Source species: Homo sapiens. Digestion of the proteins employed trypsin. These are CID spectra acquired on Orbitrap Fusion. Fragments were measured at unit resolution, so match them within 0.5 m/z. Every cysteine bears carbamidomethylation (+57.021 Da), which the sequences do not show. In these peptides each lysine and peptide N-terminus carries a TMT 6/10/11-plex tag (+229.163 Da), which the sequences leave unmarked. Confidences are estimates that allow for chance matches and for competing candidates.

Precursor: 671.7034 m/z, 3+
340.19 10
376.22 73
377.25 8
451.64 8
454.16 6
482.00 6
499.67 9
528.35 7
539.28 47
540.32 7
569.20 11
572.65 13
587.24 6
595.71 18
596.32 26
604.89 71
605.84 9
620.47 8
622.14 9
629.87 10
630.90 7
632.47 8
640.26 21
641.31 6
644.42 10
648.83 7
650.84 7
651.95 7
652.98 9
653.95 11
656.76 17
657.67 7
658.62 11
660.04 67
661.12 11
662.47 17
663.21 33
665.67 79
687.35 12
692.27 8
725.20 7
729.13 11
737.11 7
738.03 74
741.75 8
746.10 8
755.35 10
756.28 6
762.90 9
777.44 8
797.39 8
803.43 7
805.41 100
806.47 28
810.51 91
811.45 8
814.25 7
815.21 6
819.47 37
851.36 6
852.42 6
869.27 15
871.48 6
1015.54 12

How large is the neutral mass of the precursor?
2012.088 Da. Working: subtract the proton mass 1.00728 from the m/z, then multiply by 3.

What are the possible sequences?
AYDLLPIENDTYK
Posterior probability: 0.99

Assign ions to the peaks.
376.22 [y1+], 377.25 [y1+ isotope], 451.64 [b6++], 499.67 [y6++], 539.28 [y2+], 540.32 [y2+ isotope], 572.65 [b8++], 604.89 [y8++], 629.87 [b9++], 640.26 [y3+], 641.31 [y3+ isotope], 665.67 [precursor-H2O+++], 687.35 [b10++], 692.27 [b4+], 738.03 [b11++], 755.35 [y4+], 777.44 [a5+], 805.41 [b5+], 806.47 [b5+ isotope], 810.51 [b12-H2O++], 819.47 [b12++], 851.36 [y5-H2O+], 852.42 [y5-NH3+], 869.27 [y5+], 1015.54 [b7+]

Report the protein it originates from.
Syntaxin-binding protein 3 (STXBP3, O00186), residues 258 to 270.

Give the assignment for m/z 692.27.
The annotation at m/z 692.27 is b4+, which stands for the first 4 residues (AYDL), charge 1+.

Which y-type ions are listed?
y1, y2, y3, y4, y5, y6 and y8.

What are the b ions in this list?
b4, b5, b6, b7, b8, b9, b10, b11 and b12.